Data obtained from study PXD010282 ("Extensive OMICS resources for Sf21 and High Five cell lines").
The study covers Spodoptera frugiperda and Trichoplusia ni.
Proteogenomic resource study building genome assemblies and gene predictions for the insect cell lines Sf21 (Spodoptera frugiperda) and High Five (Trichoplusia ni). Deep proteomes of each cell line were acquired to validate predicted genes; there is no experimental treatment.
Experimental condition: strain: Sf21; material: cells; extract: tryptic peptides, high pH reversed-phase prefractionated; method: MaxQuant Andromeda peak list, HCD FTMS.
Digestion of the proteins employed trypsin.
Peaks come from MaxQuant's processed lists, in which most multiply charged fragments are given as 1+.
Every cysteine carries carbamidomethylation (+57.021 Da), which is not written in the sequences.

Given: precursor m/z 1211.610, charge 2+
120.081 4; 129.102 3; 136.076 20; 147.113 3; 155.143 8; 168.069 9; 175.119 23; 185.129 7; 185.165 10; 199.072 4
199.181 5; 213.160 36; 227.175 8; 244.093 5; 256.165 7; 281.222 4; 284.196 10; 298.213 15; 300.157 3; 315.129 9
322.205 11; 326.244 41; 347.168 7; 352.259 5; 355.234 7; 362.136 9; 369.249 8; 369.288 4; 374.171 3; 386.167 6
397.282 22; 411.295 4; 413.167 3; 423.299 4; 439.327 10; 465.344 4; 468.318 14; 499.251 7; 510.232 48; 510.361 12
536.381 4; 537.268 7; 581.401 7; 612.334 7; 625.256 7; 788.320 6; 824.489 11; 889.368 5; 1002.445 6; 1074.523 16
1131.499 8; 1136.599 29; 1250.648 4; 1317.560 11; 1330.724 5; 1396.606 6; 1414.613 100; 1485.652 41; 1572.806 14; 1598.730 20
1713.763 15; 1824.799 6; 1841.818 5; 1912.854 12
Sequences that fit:
1) LVLLAAQDIAPGEELTYDYGDR - 99%
Modified residues: none
Chemical formula: C108H168N26O37
Monoisotopic mass: 2421.2064 Da
Backbone bonds with an ion: 18 of 21
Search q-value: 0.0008
Source protein: [histone H4]-lysine(20) N-methyltransferase (LOC118275217, A0A2H1V4P2)
Location: 276-297
Organism: Spodoptera frugiperda
Residues the ladder does not order: L1-V2, G12-E13, G20-D21
Peak identities: 136.076 (immonium Y), 175.119 (y1), 185.129 (internal-LA), 185.165 (a2), 199.181 (internal-LL-CO), 213.160 (b2), 227.175 (internal-LL), 244.093 (internal-QD), 256.165 (internal-LAA), 298.213 (internal-LLA), 300.157 (internal-DIA), 315.129 (internal-AQD), 326.244 (b3), 347.168 (y3), 369.249 (internal-LLAA), 386.167 (internal-AAQD), 397.282 (internal-VLLA), 413.167 (internal-PGEE), 439.327 (b4), 510.232 (y4), 510.361 (b5), 581.401 (b6), 625.256 (y5), 788.320 (y6), 824.489 (b8), 889.368 (y7), 1002.445 (y8), 1131.499 (y9), 1317.560 (y11), 1396.606 (y12-H2O), 1414.613 (y12), 1485.652 (y13), 1598.730 (y14), 1713.763 (y15), 1824.799 (y16-NH3), 1841.818 (y16), 1912.854 (y17)